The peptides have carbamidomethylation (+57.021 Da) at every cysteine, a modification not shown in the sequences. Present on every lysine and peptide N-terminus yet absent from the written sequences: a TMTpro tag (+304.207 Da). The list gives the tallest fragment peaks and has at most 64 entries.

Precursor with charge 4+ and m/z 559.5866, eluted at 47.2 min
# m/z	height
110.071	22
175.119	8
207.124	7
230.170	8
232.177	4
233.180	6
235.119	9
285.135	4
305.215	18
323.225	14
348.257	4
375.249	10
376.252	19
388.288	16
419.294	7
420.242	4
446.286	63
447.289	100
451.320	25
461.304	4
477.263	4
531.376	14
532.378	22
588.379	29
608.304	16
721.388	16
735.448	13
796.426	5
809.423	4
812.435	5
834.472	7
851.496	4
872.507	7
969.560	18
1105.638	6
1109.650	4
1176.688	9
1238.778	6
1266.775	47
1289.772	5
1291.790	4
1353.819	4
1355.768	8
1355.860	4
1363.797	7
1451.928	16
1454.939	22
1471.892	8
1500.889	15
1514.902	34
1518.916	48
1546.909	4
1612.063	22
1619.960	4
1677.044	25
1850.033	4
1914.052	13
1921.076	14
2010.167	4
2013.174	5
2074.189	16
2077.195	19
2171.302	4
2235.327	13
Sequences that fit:
- N(deam)GMILKPHFHK 99%
Molecular formula: C85[13C]21H170N20[15N]6O23S
Calculated monoisotopic mass: 2234.3180 Da
Precursor error: -0.3 ppm
Intensity explained: 29%
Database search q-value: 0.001
Peak identities:
110.071 → imm(H)
305.215 → cleaved tag
420.242 → b1
451.320 → y1
477.263 → b2
588.379 → y2
608.304 → b3
721.388 → b4
735.448 → y3
834.472 → b5
872.507 → y4
969.560 → y5
1238.778 → a6
1266.775 → b6
1500.889 → b8
2235.327 → precursor

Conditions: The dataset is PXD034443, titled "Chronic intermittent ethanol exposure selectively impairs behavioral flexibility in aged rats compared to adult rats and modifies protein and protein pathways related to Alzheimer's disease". Taxon: Rattus norvegicus. Proteolysis: trypsin. For these measurements the instrument was Q Exactive HF.